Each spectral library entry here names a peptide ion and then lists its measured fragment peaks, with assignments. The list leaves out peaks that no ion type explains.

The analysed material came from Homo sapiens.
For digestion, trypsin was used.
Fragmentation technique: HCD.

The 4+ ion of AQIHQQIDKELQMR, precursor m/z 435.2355
[
1) 110.07;458 immonium H
2) 175.12;271 y1
3) 183.08;365 b2-NH3
4) 200.10;351 b2
5) 223.16;95 int IH-CO
6) 244.13;104 int DK
7) 251.15;359 int IH
8) 266.13;183 int HQ
9) 306.16;315 y2
10) 379.21;148 int QIH
11) 402.72;270 y6 2+
12) 417.19;155 y3-NH3
13) 460.24;171 y7 2+
14) 475.92;709 y11 3+
15) 476.25;780 y11 3+ iso1
16) 507.27;220 int QIHQ
17) 513.61;153 y12 3+
18) 516.78;112 y8 2+
19) 547.30;1000 y4
20) 571.81;96 y9-H2O 2+
21) 572.30;236 y9-NH3 2+
22) 635.83;341 y10-H2O 2+
23) 636.33;656 y10-NH3 2+
24) 644.84;219 y10 2+
25) 645.34;230 y10 2+ iso1
26) 658.34;108 y5-H2O
27) 676.35;943 y5
28) 713.37;284 y11 2+
29) 713.87;361 y11 2+ iso1
30) 804.44;340 y6
31) 919.47;361 y7
32) 1032.56;128 y8
]
Estimated confidence: very strong